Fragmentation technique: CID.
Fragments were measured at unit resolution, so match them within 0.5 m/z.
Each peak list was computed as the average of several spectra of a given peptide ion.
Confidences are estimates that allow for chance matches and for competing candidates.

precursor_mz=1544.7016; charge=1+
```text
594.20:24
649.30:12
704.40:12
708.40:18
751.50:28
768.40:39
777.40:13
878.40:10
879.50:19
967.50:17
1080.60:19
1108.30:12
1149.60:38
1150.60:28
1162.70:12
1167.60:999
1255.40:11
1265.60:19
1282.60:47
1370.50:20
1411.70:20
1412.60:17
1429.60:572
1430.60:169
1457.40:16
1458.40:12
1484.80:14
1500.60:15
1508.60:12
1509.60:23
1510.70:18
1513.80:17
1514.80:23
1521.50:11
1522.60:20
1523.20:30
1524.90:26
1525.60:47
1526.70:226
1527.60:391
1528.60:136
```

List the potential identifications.
DFDSLAQPSFFDR
Probability: 99%

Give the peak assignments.
y6: 768.40
y10: 1167.60
y11: 1282.60
y12: 1429.60
y12 isotope: 1430.60
precursor-18: 1526.70
precursor-17: 1527.60

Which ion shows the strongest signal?
It is y10 at m/z 1167.60: the last 10 residues (SLAQPSFFDR), charge 1+.

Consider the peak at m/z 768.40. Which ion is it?
m/z 768.40 is identified as y6, representing the last 6 residues (PSFFDR), charge 1+.

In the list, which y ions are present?
y6, y10, y11 and y12.